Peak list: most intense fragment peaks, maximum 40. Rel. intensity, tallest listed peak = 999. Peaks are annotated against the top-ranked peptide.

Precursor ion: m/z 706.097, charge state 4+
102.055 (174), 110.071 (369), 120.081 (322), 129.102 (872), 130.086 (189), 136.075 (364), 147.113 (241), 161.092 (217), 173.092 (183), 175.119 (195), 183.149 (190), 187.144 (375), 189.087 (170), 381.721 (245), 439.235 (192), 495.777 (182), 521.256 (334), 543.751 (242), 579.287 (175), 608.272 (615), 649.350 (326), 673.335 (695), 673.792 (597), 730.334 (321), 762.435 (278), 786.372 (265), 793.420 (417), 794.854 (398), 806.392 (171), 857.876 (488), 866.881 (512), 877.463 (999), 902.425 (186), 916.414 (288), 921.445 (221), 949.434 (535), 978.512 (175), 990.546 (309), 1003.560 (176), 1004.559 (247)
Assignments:
147.113 → y1
521.256 → y5
649.350 → y6
762.435 → y7
381.721 → y7(2+)
877.463 → y8
439.235 → y8(2+)
990.546 → y9
495.777 → y9(2+)
786.372 → b7
949.434 → b8
543.751 → b9(2+)
608.272 → b10(2+)
673.792 → b11(2+)
730.334 → b12(2+)
794.854 → b13(2+)
866.881 → b15(2+)
916.414 → b16(2+)
129.102 → y1-H2O
130.086 → y1-NH3
857.876 → b15-H2O(2+)
921.445 → a8
161.092 → internal TS-CO
173.092 → internal AT
189.087 → internal TS
102.055 → imm E
110.071 → imm H
136.075 → imm Y
Interpretation: TREGNDLYHEMIESGVIN[Deamidated]LKDATSK [high]
Matched intensity: 75% | Bonds covered: 14 of 24 | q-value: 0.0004 | Species: Homo sapiens

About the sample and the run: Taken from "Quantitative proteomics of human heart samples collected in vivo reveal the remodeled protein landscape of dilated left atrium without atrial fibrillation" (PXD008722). Source species: Homo sapiens. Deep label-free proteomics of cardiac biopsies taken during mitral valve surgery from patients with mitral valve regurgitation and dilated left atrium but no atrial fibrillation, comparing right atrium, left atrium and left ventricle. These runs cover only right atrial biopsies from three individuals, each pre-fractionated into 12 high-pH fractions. Experimental condition: material: right atrium biopsy; clinical group: mitral valve regurgitation; fraction: 2. The proteins were cleaved with trypsin. Run on Q Exactive, fragmented with HCD.